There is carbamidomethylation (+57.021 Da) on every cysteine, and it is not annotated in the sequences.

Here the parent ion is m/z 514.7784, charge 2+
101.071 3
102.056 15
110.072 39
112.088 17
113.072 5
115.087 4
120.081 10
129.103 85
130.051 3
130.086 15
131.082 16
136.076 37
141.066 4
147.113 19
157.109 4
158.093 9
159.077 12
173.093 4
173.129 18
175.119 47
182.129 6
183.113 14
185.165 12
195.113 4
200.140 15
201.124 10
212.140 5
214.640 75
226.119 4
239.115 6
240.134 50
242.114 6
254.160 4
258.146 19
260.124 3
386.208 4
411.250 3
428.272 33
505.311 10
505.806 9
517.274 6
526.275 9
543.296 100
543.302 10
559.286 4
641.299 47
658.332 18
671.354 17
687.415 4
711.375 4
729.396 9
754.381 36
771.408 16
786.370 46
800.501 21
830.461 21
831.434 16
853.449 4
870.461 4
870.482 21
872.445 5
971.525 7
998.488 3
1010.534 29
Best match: GTVIDDRPR (very high, 99%)
Formula: C42H73N15O15 | Precursor error: +1.2 ppm | Bonds covered: 7 of 8 | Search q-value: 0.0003 | Protein: Flagellum targeting protein kharon1 (Tb10.6k15.1500, Q38A80) | Location: 208-216 | Neutral mass: 1027.542 Da | Residues whose order the peaks leave open: R7-P8
Peak assignments: 175.12 [y1] | 428.27 [y3] | 543.30 [y4] | 658.33 [y5] | 771.41 [y6] | 386.21 [y6++] | 870.48 [y7] | 971.53 [y8] | 159.08 [b2] | 258.15 [b3] | 157.11 [y1-H2O] | 158.09 [y1-NH3] | 254.16 [y2-H2O] | 411.25 [y3-NH3] | 526.28 [y4-NH3] | 641.30 [y5-NH3] | 754.38 [y6-NH3] | 853.45 [y7-NH3] | 141.07 [b2-H2O] | 240.13 [b3-H2O] | 131.08 [a2] | 112.09 [immonium R-NH3]

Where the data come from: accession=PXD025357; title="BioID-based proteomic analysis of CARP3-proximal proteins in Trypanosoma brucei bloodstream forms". Sample from Trypanosoma brucei. Digestion: trypsin. Instrument used: Q Exactive. Fragments with a clear isotope pattern were recalculated as singly charged ions.